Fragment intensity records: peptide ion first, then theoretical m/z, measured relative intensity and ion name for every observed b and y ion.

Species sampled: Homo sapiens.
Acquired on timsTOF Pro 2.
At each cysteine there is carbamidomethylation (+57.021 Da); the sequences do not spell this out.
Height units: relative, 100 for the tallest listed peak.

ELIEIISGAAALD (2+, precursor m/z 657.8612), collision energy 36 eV
(243.134, 78) = b2
(356.218, 100) = b3
(485.261, 62) = b4
(598.345, 40) = b5
(711.429, 56) = b6
(798.461, 48) = b7
(926.519, 54) = b9
(997.556, 22) = b10

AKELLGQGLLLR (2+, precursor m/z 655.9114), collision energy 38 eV
(329.182, 48) = b3
(401.287, 27) = y3
(442.266, 23) = b4
(555.350, 39) = b5
(571.393, 16) = y5
(612.372, 47) = b6
(699.451, 32) = y6
(756.473, 100) = y7
(869.557, 53) = y8
(910.536, 33) = b9
(982.641, 36) = y9
(1023.620, 17) = b10
(1111.683, 69) = y10
(1136.704, 3) = b11

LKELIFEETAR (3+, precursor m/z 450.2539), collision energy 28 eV
(246.156, 40) = y2
(347.204, 45) = y3
(371.229, 45) = b3
(376.682, 87) = y6^2
(433.224, 76) = y7^2
(476.246, 86) = y4
(484.313, 65) = b4
(597.397, 100) = b5
(605.289, 94) = y5
(744.465, 26) = b6
(752.357, 66) = y6
(873.508, 50) = b7
(1107.568, 37) = y9

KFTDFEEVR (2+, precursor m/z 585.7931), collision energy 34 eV
(274.187, 84) = y2
(276.171, 100) = b2
(492.245, 62) = b4
(532.273, 48) = y4
(639.314, 52) = b5
(679.341, 83) = y5
(794.368, 84) = y6
(895.416, 90) = y7
(897.399, 26) = b7
(1042.484, 56) = y8

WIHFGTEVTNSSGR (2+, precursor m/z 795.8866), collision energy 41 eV
(437.230, 80) = b3
(520.247, 100) = y5
(584.298, 63) = b4
(621.295, 95) = y6
(720.363, 82) = y7
(849.406, 71) = y8
(871.410, 79) = b7
(1007.475, 51) = y10
(1071.526, 55) = b9
(1154.544, 64) = y11
(1291.603, 70) = y12
(1359.633, 50) = b12
(1404.687, 57) = y13

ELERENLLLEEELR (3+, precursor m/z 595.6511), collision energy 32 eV
(243.134, 37) = b2
(338.169, 34) = y5^2
(386.185, 29) = b6^2
(394.711, 42) = y6^2
(417.246, 23) = y3
(528.278, 9) = b4
(546.288, 18) = y4
(629.338, 10) = y10^2
(657.320, 22) = b5
(675.331, 100) = y5
(771.363, 53) = b6
(771.910, 22) = y12^2
(788.415, 63) = y6
(828.452, 56) = y13^2
(884.447, 78) = b7
(901.499, 19) = y7
(997.531, 41) = b8
(1110.615, 19) = b9

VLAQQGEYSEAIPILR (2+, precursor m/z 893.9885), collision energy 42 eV
(213.160, 19) = b2
(284.197, 17) = b3
(401.287, 19) = y3
(412.255, 24) = b4
(498.340, 100) = y4
(540.314, 16) = b5
(597.336, 25) = b6
(611.424, 20) = y5
(682.461, 14) = y6
(726.378, 6) = b7
(811.504, 37) = y7
(889.441, 13) = b8
(898.536, 18) = y8
(976.473, 15) = b9
(1061.599, 3) = y9
(1105.516, 10) = b10
(1176.553, 10) = b11
(1190.642, 16) = y10
(1247.663, 31) = y11
(1289.637, 27) = b12
(1375.722, 15) = y12
(1574.817, 3) = y14

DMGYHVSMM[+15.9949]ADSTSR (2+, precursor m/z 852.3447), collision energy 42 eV
(450.231, 58) = y4
(467.159, 74) = b4
(604.218, 93) = b5
(636.295, 71) = y6
(703.287, 82) = b6
(783.330, 42) = y7
(790.319, 100) = b7
(921.359, 48) = b8
(1001.403, 61) = y9
(1100.471, 71) = y10
(1139.432, 58) = b10
(1254.459, 85) = b11

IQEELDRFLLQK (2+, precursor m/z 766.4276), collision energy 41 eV
(275.171, 93) = y2
(388.255, 12) = y3
(500.235, 52) = b4
(501.340, 93) = y4
(613.319, 75) = b5
(648.408, 83) = y5
(728.346, 40) = b6
(804.509, 73) = y6
(884.447, 77) = b7
(919.536, 83) = y7
(1031.516, 92) = b8
(1032.620, 69) = y8
(1144.600, 100) = b9
(1161.663, 82) = y9
(1257.684, 37) = b10
(1290.705, 43) = y10

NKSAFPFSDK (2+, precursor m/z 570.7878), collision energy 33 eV
(262.140, 12) = y2
(330.177, 45) = b3
(349.172, 47) = y3
(496.240, 65) = y4
(792.404, 65) = b7
(811.398, 52) = y7
(898.430, 100) = y8
(1026.526, 24) = y9